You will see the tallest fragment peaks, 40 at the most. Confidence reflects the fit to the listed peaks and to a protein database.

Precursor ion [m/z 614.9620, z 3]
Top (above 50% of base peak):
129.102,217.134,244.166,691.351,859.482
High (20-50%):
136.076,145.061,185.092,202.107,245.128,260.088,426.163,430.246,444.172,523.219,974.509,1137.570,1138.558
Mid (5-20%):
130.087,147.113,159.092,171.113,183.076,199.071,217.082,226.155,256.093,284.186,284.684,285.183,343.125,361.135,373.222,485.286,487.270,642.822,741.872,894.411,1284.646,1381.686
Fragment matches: 691.351 is y11²⁺ | 217.134 is PF-CO internal | 859.482 is y7 | 244.166 is y2 | 129.102 is y1-H2O | 260.088 is b3 | 245.128 is PF internal | 145.061 is b2 | 523.219 is PFYD internal | 430.246 is y3 | 1137.570 is y9 | 136.076 is imm. Y | 974.509 is y8 | 426.163 is FYD internal | 444.172 is b5-H2O | 642.822 is y10²⁺ | 343.125 is b4-H2O | 147.113 is y1 | 487.270 is y4 | 361.135 is b4 | 741.872 is y12²⁺ | 1284.646 is y10 | 130.087 is y1-NH3 | 199.071 is DT-H2O internal | 226.155 is y2-H2O | 1381.686 is y11 | 217.082 is DT internal | 373.222 is PFK internal | 159.092 is imm. W
Possible peptides:
1) SGDTTPFYDPFKGWPK [near certain, 99%]
PTMs: none
Elemental formula: C88H119N19O25
Monoisotopic mass: 1841.8625 Da
Bond coverage: 12 of 15
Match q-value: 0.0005
From protein: Light harvesting complex protein (LHCP32, D7FV33)
Precursor neutral mass: 1841.864 Da
Cleavage: one end was not made by the enzyme

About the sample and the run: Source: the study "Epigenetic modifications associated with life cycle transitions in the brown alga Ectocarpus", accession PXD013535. The specimen is from Ectocarpus siliculosus. Experimental condition: strain: Ec32; material: histones from isolated nuclei; extract: acid-extracted histones, SDS-PAGE gel band, protease digest. Protease: trypsin. Tandem mass spectra were obtained on Q Exactive HF-X by means of HCD fragmentation.